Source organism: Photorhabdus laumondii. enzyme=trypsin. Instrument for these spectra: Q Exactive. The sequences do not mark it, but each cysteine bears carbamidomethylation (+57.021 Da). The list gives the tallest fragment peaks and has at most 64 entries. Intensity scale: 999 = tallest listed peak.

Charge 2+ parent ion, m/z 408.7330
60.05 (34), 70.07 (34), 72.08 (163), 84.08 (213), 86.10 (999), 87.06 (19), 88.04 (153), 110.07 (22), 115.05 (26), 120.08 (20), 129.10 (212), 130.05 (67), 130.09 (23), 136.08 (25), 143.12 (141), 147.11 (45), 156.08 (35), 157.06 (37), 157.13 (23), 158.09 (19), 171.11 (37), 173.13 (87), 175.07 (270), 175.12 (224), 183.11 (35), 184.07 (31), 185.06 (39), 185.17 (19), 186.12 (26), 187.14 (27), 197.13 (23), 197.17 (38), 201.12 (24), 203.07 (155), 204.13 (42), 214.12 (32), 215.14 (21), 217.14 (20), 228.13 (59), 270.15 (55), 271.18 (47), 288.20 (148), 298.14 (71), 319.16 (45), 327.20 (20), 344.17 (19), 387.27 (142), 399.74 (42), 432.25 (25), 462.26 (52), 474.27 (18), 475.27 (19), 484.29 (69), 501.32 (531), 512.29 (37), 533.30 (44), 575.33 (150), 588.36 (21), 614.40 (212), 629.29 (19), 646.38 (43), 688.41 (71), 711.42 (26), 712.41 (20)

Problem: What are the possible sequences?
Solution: DSLNVIR (firm, 99%)

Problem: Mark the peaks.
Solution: S immonium at 60.05, V immonium at 72.08, L/I immonium at 86.10, N immonium at 87.06, a1 at 88.04, y1-NH3 at 158.09, internal SL-CO at 173.13, a2 at 175.07, y1 at 175.12, internal SL-H2O at 183.11, b2-H2O at 185.06, internal NV-CO at 186.12, internal SL at 201.12, b2 at 203.07, internal NV at 214.12, internal LN at 228.13, y2-NH3 at 271.18, y2 at 288.20, b3-H2O at 298.14, internal LNV at 327.20, y3 at 387.27, y4-NH3 at 484.29, y4 at 501.32, y5 at 614.40
Probably co-isolated: AVITLDGK (2+), giving y1 at 147.11, b2 at 171.11, y2 at 204.13, y3 at 319.16, y4 at 432.25, y5 at 533.30, y6 at 646.38